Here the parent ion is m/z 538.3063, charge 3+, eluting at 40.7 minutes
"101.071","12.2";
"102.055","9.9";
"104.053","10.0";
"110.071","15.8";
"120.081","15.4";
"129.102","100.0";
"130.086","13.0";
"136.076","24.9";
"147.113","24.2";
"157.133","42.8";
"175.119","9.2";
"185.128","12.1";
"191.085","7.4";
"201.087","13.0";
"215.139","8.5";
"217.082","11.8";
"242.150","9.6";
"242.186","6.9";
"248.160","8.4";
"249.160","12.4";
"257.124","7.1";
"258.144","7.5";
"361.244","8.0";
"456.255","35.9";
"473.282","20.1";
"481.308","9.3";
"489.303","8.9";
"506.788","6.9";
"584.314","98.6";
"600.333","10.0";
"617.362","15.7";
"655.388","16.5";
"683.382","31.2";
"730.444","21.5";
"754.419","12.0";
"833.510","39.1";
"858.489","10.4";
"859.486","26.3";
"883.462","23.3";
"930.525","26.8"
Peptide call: RLADQVAEIQQLTK [0.99]
Modifications: none
Bonds covered: 10 of 13
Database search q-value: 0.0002
Measured neutral mass: 1611.897 Da
Order not shown by the fragments: R1-D4
Identified fragments: 147.113: y(1), 248.160: y(2), 361.244: y(3), 489.303: y(4), 617.362: y(5), 730.444: y(6), 859.486: y(7), 930.525: y(8), 456.255: b(4), 584.314: b(5), 683.382: b(6), 754.419: b(7), 883.462: b(8), 129.102: y(1)-H2O, 130.086: y(1)-NH3, 600.333: y(5)-NH3, 506.788: y(9)-NH3^2, 655.388: a(6), 157.133: internal LA-CO, 185.128: internal LA, 201.087: internal AE, 215.139: internal LT, 242.150: internal IQ, 257.124: internal QQ, 101.071: immonium Q, 102.055: immonium E

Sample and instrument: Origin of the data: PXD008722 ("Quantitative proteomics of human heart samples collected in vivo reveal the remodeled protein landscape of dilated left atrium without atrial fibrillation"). Origin (species): Homo sapiens. Conditions of this sample: material: right atrium biopsy; clinical group: mitral valve regurgitation; fraction: 6. The peptides result from digestion with trypsin. How were the spectra acquired? On Q Exactive, using HCD.